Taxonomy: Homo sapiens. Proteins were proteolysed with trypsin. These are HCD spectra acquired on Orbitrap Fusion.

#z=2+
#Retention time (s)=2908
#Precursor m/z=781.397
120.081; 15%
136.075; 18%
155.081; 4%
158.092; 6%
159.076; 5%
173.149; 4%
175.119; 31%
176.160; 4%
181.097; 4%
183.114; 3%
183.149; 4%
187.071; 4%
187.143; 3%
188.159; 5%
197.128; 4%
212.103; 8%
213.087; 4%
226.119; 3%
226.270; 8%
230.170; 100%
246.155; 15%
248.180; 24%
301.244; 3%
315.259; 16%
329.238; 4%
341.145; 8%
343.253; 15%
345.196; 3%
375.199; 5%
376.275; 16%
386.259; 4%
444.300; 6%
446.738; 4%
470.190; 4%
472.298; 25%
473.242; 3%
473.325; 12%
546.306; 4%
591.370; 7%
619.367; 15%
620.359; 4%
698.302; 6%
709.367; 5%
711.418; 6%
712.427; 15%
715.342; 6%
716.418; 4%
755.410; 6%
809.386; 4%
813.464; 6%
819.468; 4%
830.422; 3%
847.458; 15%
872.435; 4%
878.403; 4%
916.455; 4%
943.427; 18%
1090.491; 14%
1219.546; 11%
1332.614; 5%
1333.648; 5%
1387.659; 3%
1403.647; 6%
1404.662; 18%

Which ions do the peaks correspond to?
y1 at 175.119, y2 at 246.155, y3 at 375.199, y6 at 715.342, y8 at 943.427, y9 at 1090.491, y10 at 1219.546, b1 at 343.253, b2 at 472.298, b3 at 619.367, b4 at 716.418, b5 at 847.458, b10 at 1387.659, y1-NH3 at 158.092, y6-NH3 at 698.302, a1 at 315.259, a2 at 444.300, a3 at 591.370, a5 at 819.468, int. PNE at 341.145, int. PNEE at 470.190, F immonium at 120.081, whole tag at 230.170

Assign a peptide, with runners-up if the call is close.
[TMT6plex]-IEFPMPNEEAR
How sure: 99%

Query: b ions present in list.
b1, b2, b3, b4, b5 and b10.

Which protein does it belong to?
26S proteasome regulatory subunit 6A (PSMC3, P17980), residues 352 to 362.